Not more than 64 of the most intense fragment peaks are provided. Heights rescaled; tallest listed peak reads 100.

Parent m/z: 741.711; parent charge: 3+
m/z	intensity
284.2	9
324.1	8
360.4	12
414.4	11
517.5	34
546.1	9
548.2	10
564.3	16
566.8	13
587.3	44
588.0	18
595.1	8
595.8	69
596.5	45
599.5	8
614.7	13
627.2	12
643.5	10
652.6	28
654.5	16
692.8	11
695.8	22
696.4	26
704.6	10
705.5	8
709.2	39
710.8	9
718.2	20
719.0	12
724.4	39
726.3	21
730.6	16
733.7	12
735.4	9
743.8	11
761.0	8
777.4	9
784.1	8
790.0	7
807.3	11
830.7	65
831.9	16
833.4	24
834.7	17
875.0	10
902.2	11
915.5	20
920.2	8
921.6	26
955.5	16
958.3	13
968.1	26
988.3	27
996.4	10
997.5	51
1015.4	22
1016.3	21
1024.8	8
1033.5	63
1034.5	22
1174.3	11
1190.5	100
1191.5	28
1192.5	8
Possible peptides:
1) MVFSVATALIPFLENDDANR: probable
Mods: none
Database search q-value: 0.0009
Order taken from the database: M1-V2, F3-V5, A6-A8, P11-L13, E14-D16
Labelled peaks: 360.4: y3 | 517.5: b10 2+ | 564.3: b5 | 595.8: y10 2+ | 652.6: y11 2+ | 695.8: b13 2+ | 709.2: y12 2+ | 807.3: b8 | 830.7: y15 2+ | 833.4: y7 | 875.0: b16 2+ | 968.1: b18 2+ | 997.5: y18 2+ | 1024.8: b19 2+ | 1033.5: b10 | 1034.5: b10 13C | 1190.5: y10 | 1191.5: y10 13C

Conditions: Synthetic consortia of gut-derived bacteria were grown as single cultures, pairwise cultures and four-member communities in YCFA medium with wheat straw fiber or fructose as the carbon source. Proteomes of cell pellets and supernatants were profiled to test how community partners, versus carbon source, shape each species' protein abundance and functional overlap. The sample: medium: YCFA medium. The proteins underwent trypsin digestion. Tandem mass spectra were obtained by CID. Fragments were measured at unit resolution, so match them within 0.5 m/z.